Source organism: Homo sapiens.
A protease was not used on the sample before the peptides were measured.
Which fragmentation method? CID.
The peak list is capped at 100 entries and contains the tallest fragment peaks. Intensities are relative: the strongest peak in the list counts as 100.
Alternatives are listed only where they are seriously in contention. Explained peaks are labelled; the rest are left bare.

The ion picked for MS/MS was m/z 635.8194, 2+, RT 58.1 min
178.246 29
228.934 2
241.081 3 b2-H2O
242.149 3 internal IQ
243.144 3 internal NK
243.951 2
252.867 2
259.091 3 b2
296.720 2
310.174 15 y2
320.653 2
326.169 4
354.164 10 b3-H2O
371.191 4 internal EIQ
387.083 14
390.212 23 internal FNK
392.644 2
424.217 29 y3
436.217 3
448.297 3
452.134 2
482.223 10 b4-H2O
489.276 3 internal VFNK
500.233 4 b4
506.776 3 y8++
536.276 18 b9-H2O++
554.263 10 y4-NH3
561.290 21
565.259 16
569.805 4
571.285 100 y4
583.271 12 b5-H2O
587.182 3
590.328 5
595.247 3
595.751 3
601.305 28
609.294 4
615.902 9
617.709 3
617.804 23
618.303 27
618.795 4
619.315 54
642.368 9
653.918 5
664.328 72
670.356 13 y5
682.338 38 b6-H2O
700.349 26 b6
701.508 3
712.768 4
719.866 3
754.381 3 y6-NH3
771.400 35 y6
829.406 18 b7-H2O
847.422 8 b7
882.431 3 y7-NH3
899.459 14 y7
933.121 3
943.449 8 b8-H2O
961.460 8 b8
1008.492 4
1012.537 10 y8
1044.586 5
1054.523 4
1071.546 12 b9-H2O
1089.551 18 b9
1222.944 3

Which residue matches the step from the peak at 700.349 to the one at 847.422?
The step is 147.073; phenylalanine (F) has residue mass 147.068 and matches it.

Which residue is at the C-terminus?
Y, that is, tyrosine.

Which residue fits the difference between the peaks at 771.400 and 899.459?
The observed gap, 128.059, agrees with the residue mass of glutamine (Q), 128.059.

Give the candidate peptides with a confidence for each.
EEIQTVFNKY
Estimated probability: 99%